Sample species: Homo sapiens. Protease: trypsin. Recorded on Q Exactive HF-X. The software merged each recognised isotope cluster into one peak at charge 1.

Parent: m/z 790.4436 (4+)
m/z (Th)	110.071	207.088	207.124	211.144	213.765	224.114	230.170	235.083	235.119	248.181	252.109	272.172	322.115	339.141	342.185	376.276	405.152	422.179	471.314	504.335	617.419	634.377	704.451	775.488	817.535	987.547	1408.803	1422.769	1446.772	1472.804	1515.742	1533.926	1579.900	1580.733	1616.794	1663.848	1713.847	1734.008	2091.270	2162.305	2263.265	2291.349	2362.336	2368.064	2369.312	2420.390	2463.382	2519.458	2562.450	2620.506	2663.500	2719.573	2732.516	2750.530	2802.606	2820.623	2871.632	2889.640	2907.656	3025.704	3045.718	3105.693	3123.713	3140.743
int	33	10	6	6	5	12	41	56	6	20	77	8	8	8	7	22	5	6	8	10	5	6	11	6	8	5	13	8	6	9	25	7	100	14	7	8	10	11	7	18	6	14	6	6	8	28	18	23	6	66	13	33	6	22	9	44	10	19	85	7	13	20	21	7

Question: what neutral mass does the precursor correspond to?
Computed: 3157.745 Da. Method: (m/z − 1.00728) × 4.

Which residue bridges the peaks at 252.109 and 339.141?
Subtraction gives 87.032, which matches the residue mass of serine (S) (87.032).

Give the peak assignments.
mz,ion
376.276,y1 +K[+229.1629]
504.335,y2 +Q
617.419,y3 +L
704.451,y4 +S
817.535,y5 +L
1533.926,y9
1734.008,y11 +AE
2091.270,y12 +K[+229.1629]
2162.305,y13 +A
2291.349,y14 +E
2420.390,y15 +E
2519.458,y16 +V
2620.506,y17 +T
2719.573,y18 +V
2820.623,y19 +T
2907.656,y20 +S
252.109,b2 +NH
339.141,b3 +S
2802.606,y19-H2O
2889.640,y20-H2O
235.083,b2-NH3
322.115,b3-NH3
422.179,b4-H2O
224.114,a2
110.071,Imm-H
230.170,cleaved tag

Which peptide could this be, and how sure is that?
NHSTVTVEEAK[+229.1629]AEK[+229.1629]ETELSLQK[+229.1629] (0.99)

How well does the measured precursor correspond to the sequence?
Calculated m/z 790.4433 implies an error of +0.4 ppm.